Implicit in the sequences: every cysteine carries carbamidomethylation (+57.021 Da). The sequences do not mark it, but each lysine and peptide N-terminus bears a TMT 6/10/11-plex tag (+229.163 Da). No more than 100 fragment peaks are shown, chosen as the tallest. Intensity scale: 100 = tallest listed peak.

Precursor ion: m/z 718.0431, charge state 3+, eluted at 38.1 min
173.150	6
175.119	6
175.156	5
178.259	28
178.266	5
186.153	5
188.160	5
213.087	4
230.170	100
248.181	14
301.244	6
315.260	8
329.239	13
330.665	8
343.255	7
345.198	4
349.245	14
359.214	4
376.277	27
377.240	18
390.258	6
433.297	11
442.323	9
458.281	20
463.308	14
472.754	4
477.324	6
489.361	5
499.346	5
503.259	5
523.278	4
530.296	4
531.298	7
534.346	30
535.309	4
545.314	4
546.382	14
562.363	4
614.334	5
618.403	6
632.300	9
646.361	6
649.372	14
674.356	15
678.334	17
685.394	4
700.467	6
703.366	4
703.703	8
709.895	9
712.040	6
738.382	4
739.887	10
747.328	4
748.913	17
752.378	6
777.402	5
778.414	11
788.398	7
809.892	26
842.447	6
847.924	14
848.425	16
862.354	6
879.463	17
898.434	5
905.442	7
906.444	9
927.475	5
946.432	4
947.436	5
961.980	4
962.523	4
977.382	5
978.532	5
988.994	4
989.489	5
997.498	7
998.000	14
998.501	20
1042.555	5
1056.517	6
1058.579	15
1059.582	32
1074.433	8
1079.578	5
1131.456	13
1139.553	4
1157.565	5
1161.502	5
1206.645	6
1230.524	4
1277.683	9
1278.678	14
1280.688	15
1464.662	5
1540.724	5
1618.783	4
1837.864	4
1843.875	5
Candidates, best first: {"LDSENRETVTEDASK": "99%"}
PTMs: only the fixed ones | Calculated mass: 2151.1061 Da | Precursor error: +0.6 ppm | Share of listed intensity explained: 41% | Backbone bonds with an ion: 14 of 14 | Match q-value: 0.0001 | Measured neutral mass: 2151.107 Da
Peaks accounted for: 230.170 = cleaved tag, 315.260 = a1+, 343.255 = b1+, 376.277 = y1+, 458.281 = b2+, 463.308 = y2+, 472.754 = b6++, 534.346 = y3+, 545.314 = b3+, 646.361 = a4+, 649.372 = y4+, 674.356 = b4+, 712.040 = precursor-H2O+++, 739.887 = y11++, 752.378 = b11++, 778.414 = y5+, 788.398 = b5+, 809.892 = b12++, 847.924 = y13++, 848.425 = y13++ M+1, 879.463 = y6+, 905.442 = y14++, 927.475 = b6-NH3+, 978.532 = y7+, 1056.517 = b7-NH3+, 1079.578 = y8+, 1157.565 = b8-NH3+, 1618.783 = b12+

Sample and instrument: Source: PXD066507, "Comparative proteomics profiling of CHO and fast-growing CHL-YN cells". Source organism: Cricetulus griseus. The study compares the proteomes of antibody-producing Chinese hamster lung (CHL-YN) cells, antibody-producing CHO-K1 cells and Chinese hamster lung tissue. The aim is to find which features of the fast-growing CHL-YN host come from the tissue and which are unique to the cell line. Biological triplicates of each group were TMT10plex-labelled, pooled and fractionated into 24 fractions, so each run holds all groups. enzyme=trypsin. The fragmentation method was HCD, and the measurements were made on Orbitrap Fusion Lumos.